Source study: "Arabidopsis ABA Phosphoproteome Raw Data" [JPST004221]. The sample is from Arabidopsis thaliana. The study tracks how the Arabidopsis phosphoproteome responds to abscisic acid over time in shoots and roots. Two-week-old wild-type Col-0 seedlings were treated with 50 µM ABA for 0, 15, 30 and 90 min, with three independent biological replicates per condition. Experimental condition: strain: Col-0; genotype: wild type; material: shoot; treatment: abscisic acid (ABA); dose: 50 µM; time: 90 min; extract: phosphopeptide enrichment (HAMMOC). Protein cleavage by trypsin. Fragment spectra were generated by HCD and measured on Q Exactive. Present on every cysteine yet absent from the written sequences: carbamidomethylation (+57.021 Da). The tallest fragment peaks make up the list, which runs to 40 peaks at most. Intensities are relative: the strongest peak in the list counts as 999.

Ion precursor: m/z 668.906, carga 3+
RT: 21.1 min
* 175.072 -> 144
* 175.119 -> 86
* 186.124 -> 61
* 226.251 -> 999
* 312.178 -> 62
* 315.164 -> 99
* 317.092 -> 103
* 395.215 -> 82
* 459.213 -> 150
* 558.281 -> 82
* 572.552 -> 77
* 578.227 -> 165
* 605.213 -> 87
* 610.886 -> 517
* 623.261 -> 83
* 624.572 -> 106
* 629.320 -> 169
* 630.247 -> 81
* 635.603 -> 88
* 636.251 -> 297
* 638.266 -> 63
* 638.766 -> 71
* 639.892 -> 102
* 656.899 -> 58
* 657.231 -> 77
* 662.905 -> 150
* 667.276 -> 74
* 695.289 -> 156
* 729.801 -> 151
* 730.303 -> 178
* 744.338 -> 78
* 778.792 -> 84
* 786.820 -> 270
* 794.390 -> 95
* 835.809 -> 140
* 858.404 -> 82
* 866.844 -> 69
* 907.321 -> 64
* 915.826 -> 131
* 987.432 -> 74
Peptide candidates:
1. SSCNS[Phospho]GSEEENDAVM[Oxidation]HR [strong]
2. SSCNSGS[Phospho]EEENDAVM[Oxidation]HR [very weak]
Positional isomers that this scan does not fully resolve.
Chemical formula: C71H114N25O37PS2
Theoretical neutral mass: 2003.6986 Da
Intensity explained: 60%
Cleavages seen: 11 of 16
Neutral mass: 2003.696 Da
Residues whose order the peaks leave open: G6-S7, E10-D12
Fragment matches under the best match: 175.072 b2, 175.119 y1, 312.178 y2, 315.164 y5++, 317.092 b3-H2O, 395.215 y3-CH4SO, 459.213 y3, 558.281 y4, 610.886 y15+++, 623.261 y10++, 629.320 y5, 636.251 prec-H3PO4+++, 662.905 prec-H2O+++, 695.289 y12++, 729.801 y13-H3PO4++, 730.303 y13-H3PO4++ 13C, 778.792 y13++, 786.820 y14-H3PO4++, 794.390 y7-CH4SO, 835.809 y14++, 866.844 y15-H3PO4++, 907.321 y15-NH3++, 915.826 y15++, 987.432 y8